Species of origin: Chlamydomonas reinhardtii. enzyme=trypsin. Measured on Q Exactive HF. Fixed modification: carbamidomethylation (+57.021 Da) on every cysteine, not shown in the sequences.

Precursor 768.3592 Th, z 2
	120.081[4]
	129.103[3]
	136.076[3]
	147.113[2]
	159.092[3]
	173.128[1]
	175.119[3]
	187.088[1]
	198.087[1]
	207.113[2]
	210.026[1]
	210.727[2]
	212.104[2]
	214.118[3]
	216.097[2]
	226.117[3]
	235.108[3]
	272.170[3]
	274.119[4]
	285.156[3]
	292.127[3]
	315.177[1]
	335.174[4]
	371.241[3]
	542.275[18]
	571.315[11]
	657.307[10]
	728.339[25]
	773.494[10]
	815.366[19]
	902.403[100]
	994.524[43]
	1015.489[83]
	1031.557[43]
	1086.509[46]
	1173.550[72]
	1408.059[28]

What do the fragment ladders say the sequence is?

A neutral mass of 1534.704 Da follows from the precursor at m/z 768.3592 with charge 2+.

y series from the C-terminal end, starting value H2O + H+ (19.018):
y1 175.119: +156.101 = R
y? 542.275: +367.156 = a stretch of undetermined residues
y? 657.307: +115.032 = D
y? 728.339: +71.032 = A
y? 815.366: +87.027 = S
y? 902.403: +87.037 = S
y? 1015.489: +113.086 = L/I
y? 1086.509: +71.020 = A
y? 1173.550: +87.041 = S
Subtract the last y ion from the whole peptide (MH+): 362.16 = a stretch of undetermined residues

Stepping through the b ions from the N-terminus, beginning from a proton (1.007):
b2 235.108: +234.101 = maybe A + Y, or F + S, or H + P; order not shown
b3 292.127: +57.019 = G

The complement of y 1173.550 lies 71.04 from b 292.127: A

These steps get as far as <234.101>GASALSSAD<367.156>R, leaving the gaps open. I and L are not distinguished.

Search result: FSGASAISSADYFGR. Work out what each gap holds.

FS accounts for the 234.101 gap (calc. 234.100).
YFG accounts for the 367.156 gap (calc. 367.153).
The whole peptide comes to 1534.705 Da, against 1534.704 measured.

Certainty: almost certain, 99%
Explained peaks:
m/z 120.081: imm(F)
m/z 136.076: imm(Y)
m/z 175.119: y1
m/z 198.087: internal SGA-H2O
m/z 207.113: a2
m/z 216.097: internal SGA
m/z 235.108: b2
m/z 274.119: b3-H2O
m/z 292.127: b3
m/z 542.275: y4
m/z 657.307: y5
m/z 728.339: y6
m/z 815.366: y7
m/z 902.403: y8
m/z 1015.489: y9
m/z 1086.509: y10
m/z 1173.550: y11